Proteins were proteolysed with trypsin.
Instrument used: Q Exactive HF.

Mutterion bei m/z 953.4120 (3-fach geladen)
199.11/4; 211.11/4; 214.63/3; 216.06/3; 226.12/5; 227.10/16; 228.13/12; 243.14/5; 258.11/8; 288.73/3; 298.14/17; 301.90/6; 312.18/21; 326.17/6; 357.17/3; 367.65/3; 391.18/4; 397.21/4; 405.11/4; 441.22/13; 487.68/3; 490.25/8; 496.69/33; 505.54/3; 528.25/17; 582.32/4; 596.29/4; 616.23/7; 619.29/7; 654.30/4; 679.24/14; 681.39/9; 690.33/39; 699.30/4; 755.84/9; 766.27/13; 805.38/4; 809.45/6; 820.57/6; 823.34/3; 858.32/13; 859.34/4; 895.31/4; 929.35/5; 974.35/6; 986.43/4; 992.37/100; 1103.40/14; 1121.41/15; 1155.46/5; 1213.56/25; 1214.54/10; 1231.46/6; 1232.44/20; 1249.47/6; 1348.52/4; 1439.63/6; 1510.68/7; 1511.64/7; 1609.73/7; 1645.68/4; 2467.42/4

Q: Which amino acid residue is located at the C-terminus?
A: R (arginine).

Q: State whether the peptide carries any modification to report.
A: Yes, the peptide bears carbamidomethylation on C8 and trioxidation on C20.

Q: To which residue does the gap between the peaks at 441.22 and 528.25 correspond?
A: The residue matching the gap of 87.03 is serine (S), residue mass 87.03.

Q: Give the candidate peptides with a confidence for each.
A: INKPEVQC(+57.02)EDPEAVQEPESC(+47.98)SEHR 90%

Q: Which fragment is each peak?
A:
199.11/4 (internal PE-CO); 211.11/4 (b2-NH3); 214.63/3 (none); 216.06/3 (none); 226.12/5 (none); 227.10/16 (internal PE); 228.13/12 (b2); 243.14/5 (internal NK); 258.11/8 (internal QE); 288.73/3 (none); 298.14/17 (internal PEA); 301.90/6 (none); 312.18/21 (y2); 326.17/6 (internal PEV); 357.17/3 (internal EVQ); 367.65/3 (none); 391.18/4 (none); 397.21/4 (internal PEAV); 405.11/4 (internal C(+57.02)ED); 441.22/13 (y3); 487.68/3 (y8-H2O++); 490.25/8 (none); 496.69/33 (y8++); 505.54/3 (none); 528.25/17 (y4); 582.32/4 (b5); 596.29/4 (none); 616.23/7 (y10-H2O++); 619.29/7 (none); 654.30/4 (none); 679.24/14 (y5); 681.39/9 (b6); 690.33/39 (none); 699.30/4 (none); 755.84/9 (b13++); 766.27/13 (y6); 805.38/4 (b14++); 809.45/6 (b7); 820.57/6 (none); 823.34/3 (y14++); 858.32/13 (none); 859.34/4 (none); 895.31/4 (y7); 929.35/5 (none); 974.35/6 (y8-H2O); 986.43/4 (none); 992.37/100 (y8); 1103.40/14 (y9-H2O); 1121.41/15 (y9); 1155.46/5 (none); 1213.56/25 (b10); 1214.54/10 (none); 1231.46/6 (y10-H2O); 1232.44/20 (y10-NH3); 1249.47/6 (y10); 1348.52/4 (y11); 1439.63/6 (b12); 1510.68/7 (b13); 1511.64/7 (none); 1609.73/7 (b14); 1645.68/4 (y14); 2467.42/4 (none)

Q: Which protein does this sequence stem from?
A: Mucin-2 (Muc2, Q80Z19), residues 197 to 220.

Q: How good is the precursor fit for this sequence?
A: Calculated m/z: 953.4116; error: +0.4 ppm.